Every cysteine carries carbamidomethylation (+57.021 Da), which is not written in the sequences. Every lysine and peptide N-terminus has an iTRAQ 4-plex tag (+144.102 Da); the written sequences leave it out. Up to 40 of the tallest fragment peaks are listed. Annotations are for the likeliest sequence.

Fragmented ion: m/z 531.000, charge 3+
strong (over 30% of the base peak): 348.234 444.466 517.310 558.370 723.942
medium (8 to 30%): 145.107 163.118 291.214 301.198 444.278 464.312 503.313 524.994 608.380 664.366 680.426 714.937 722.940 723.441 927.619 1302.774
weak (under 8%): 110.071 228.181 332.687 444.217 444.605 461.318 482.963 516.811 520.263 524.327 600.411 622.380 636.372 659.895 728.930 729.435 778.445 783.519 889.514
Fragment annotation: y1 +K = 291.214; y2 +G = 348.234; y3 +I = 461.318; y4 +P = 558.370; y6 +PK = 927.619; y6^2+ = 464.312; y7^2+ +K = 600.411; y8^2+ +C = 680.426; b3 +SCK = 664.366; b3^2+ = 332.687; b5^2+ +PK = 517.310; b7^2+ +PI = 622.380; a3 = 636.372; precursor-H2O^3+ = 524.994; intact tag = 145.107
Peptide matches: {"SCKPKPIGK": "99%"}
Mods: only the fixed ones | Formula: C60[13C]12H127N17[15N]4O16S | Theoretical neutral mass: 1589.9774 Da | Explained intensity: 40% | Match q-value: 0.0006 | Organism: Homo sapiens

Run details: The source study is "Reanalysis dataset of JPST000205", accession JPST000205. The analysed material came from Homo sapiens. Sample conditions: strain: HCT116; material: cells; health: colorectal cancer; itraq mix: metastatic clone (116, 117) vs non-metastatic parent clone (114, 115). Digestion enzyme: trypsin. Spectrometer: LTQ Orbitrap Velos.